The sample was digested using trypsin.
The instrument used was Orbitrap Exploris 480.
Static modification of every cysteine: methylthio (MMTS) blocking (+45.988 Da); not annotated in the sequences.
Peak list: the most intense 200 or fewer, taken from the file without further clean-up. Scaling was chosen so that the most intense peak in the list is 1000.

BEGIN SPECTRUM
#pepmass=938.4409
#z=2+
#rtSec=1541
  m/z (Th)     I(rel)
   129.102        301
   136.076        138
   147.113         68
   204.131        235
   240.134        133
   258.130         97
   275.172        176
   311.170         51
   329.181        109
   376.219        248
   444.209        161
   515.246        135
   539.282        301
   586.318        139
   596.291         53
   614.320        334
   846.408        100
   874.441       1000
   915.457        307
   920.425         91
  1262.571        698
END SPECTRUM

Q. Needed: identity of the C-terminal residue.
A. K = lysine.

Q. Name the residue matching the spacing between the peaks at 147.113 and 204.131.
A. Peak-to-peak difference 57.018; matches glycine (G), residue mass 57.021.

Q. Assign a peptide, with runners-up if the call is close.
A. KEADAVTMDGGYVYTAGK - 99%

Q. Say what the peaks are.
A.
| m/z | ion |
|---|---|
| 129.102 | y1-H2O |
| 136.076 | immonium Y |
| 147.113 | y1 |
| 204.131 | y2 |
| 240.134 | b2-H2O |
| 275.172 | y3 |
| 311.170 | b3-H2O |
| 329.181 | b3 |
| 376.219 | y4 |
| 444.209 | b4 |
| 515.246 | b5 |
| 539.282 | y5 |
| 586.318 | a6 |
| 614.320 | b6 |
| 846.408 | b8 |
| 915.457 | y9 |
| 1262.571 | y12 |

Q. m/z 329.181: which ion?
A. m/z 329.181 is identified as b3, representing the first 3 residues (KEA), charge 1+.

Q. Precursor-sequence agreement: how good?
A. By calculation the m/z is 938.4433, which means an error of -2.5 ppm.

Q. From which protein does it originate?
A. Transferrin-like domain-containing protein (EOD39_7237, A0A662YXR3, Acipenser ruthenus), residues 394 to 411 (other genes whose proteins hold it: 5).

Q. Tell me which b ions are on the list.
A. b3, b4, b5, b6 and b8.